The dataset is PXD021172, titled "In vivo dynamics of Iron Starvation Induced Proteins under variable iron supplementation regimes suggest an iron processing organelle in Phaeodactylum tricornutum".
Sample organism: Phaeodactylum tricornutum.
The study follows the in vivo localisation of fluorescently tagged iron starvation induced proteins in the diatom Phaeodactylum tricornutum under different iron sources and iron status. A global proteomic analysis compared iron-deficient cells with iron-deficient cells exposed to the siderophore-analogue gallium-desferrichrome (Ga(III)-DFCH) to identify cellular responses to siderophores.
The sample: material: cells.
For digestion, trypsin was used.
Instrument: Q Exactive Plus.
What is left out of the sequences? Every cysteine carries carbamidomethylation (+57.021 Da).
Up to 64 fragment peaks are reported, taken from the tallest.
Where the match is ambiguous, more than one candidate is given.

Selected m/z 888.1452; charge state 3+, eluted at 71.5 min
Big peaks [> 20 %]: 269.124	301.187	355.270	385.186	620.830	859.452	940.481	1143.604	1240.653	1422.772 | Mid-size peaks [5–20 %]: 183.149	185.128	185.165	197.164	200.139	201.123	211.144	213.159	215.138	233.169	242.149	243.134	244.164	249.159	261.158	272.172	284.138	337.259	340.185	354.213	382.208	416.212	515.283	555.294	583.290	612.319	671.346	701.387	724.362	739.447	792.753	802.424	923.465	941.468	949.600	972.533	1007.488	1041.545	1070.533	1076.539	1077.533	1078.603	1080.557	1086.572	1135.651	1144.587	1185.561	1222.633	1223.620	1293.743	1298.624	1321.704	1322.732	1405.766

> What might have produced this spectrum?
* KLLPWTPIEGWTPGNLGTSVVDGPK (0.99)

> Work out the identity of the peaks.
y13 1240.653, y9 859.452, y13++ 620.830, y3 301.187, internal PGN 269.124, y12 1143.604, b3 355.270, b12 1422.772, internal PWT 385.186, b6 739.447, y7 701.387, y11 1086.572, y4 416.212, y10 972.533, b10 1135.651, internal PW 284.138, y8 802.424, internal PGNL 382.208, internal LP 211.144, y5 515.283, internal LP-CO 183.149, b3-H2O 337.259, y13-NH3 1223.620, y13-NH3++ 612.319, y14++ 671.346, y13-H2O 1222.633, internal IE 243.134, b12-NH3 1405.766, b8 949.600, internal PIE 340.185, y2 244.164, internal IE-CO 215.138, internal PIEGW 583.290, internal PWTPIE 724.362

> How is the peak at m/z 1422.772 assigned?
For m/z 1422.772, the assignment is b12: the first 12 residues (KLLPWTPIEGWT), charge 1+.